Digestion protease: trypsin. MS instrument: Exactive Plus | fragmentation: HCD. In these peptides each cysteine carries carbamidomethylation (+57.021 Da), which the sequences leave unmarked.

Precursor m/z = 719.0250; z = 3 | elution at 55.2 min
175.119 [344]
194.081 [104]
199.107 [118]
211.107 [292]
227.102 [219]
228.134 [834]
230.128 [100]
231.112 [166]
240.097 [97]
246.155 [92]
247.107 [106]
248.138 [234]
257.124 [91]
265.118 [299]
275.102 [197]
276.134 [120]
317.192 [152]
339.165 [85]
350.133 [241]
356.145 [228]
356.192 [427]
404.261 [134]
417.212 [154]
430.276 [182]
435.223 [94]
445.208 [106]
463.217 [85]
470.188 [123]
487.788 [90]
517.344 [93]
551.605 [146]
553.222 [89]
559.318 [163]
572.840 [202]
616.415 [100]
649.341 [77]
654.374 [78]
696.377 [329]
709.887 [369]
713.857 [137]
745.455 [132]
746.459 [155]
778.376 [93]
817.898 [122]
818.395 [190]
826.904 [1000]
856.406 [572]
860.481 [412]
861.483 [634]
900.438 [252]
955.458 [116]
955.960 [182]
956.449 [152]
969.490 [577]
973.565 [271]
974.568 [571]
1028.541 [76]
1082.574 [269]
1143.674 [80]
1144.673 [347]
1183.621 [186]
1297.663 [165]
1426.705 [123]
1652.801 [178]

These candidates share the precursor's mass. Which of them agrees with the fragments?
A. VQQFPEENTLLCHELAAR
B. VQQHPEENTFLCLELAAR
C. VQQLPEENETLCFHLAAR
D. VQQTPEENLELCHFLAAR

Chosen: A (VQQFPEENTLLCHELAAR). Tally of matched b and y ions: 21 for A, 9 for B, 8 for C and 8 for D.

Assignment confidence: 0.99
Ions assigned: {"y(1)": 175.119, "internal PE-CO": 199.107, "b(2)-NH3": 211.107, "internal PE": 227.102, "b(2)": 228.134, "y(2)": 246.155, "internal QF-CO": 248.138, "internal QQ": 257.124, "internal QF": 276.134, "y(3)": 317.192, "b(3)-NH3": 339.165, "internal PEE": 356.145, "b(3)": 356.192, "y(4)": 430.276, "internal PEEN": 470.188, "y(5)": 559.318, "y(11)++": 649.341, "y(6)": 696.377, "y(12)++": 713.857, "y(13)++": 778.376, "y(14)-H2O++": 817.898, "y(14)-NH3++": 818.395, "y(14)++": 826.904, "y(7)": 856.406, "y(15)++": 900.438, "b(16)++": 955.458, "y(16)-NH3++": 955.960, "y(8)": 969.490, "y(9)": 1082.574, "y(10)": 1183.621, "y(11)": 1297.663, "y(12)": 1426.705, "y(14)": 1652.801}
Probable co-eluting peptide: EYGLIDEVITKR, charge 2, m/z 718.39; its peaks: b(3) 350.133, y(3) 404.261, b(4) 463.217, y(4) 517.344, y(5) 616.415, y(6) 745.455, y(7) 860.481, y(8) 973.565, y(10) 1143.674